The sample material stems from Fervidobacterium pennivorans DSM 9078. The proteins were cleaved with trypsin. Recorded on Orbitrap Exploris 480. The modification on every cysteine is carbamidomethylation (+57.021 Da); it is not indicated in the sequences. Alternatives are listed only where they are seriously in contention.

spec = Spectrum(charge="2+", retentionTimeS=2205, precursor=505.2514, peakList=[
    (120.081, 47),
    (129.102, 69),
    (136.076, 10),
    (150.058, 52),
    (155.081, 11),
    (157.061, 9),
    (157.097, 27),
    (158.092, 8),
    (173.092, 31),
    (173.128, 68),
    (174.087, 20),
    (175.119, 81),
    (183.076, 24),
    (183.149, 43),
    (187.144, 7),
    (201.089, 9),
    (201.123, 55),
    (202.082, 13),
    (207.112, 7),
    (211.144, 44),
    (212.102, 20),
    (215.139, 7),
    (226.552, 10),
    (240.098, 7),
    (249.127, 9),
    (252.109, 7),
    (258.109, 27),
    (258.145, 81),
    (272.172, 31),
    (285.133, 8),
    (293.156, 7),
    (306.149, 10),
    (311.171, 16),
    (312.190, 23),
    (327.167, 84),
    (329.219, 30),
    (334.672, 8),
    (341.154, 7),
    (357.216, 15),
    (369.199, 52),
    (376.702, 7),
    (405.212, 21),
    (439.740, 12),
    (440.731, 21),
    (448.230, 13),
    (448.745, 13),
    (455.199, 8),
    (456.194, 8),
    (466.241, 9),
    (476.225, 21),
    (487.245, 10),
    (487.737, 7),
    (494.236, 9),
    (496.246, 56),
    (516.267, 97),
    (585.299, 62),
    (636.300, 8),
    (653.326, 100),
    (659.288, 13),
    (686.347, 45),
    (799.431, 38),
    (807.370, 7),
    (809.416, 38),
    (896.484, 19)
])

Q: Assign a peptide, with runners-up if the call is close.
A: EAGVHFGHR
Probability correct: 99%
Alternative assignments: n/a

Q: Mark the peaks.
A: 120.081 [Imm-F], 129.102 [internal-GV-CO], 157.097 [internal-GV], 158.092 [y1-NH3], 173.092 [a2], 175.119 [y1], 183.076 [b2-H2O], 201.089 [b2], 240.098 [b3-H2O], 258.109 [b3], 285.133 [internal-HF], 327.167 [y5++], 369.199 [y3], 376.702 [y6++], 405.212 [y7++], 440.731 [y8++], 466.241 [a5], 476.225 [b5-H2O], 494.236 [b5], 496.246 [precursor-H2O++], 516.267 [y4], 636.300 [y5-NH3], 653.326 [y5], 809.416 [y7]